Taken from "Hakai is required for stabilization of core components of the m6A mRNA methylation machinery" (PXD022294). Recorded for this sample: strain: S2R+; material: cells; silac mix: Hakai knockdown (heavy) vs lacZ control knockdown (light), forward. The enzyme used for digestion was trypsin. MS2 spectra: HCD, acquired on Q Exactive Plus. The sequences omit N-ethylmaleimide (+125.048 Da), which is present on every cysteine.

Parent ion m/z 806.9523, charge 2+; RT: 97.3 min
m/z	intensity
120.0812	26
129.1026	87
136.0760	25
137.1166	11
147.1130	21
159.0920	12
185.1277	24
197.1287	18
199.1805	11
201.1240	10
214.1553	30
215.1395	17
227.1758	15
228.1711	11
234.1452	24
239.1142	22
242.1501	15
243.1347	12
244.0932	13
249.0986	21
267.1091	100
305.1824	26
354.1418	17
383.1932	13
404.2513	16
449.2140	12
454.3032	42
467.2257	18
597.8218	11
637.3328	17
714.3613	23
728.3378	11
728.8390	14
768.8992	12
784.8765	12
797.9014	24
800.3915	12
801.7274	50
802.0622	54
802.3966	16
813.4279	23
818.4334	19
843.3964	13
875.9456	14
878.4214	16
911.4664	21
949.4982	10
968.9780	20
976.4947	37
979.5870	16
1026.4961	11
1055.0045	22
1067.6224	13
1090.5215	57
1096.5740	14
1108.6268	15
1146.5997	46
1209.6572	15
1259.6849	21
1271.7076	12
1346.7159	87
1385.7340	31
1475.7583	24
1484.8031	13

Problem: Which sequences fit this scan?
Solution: KVNYETTLFIVASK 0.99

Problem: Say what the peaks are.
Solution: 129.1026 is y1-H2O, 1385.7340 is y12, 305.1824 is y3, 120.0812 is imm(F), 136.0760 is imm(Y), 234.1452 is y2, 147.1130 is y1, 404.2513 is y4, 979.5870 is y9, 1108.6268 is y10, 1209.6572 is b10, 1096.5740 is b9, 1484.8031 is y13, 228.1711 is b2, 949.4982 is b8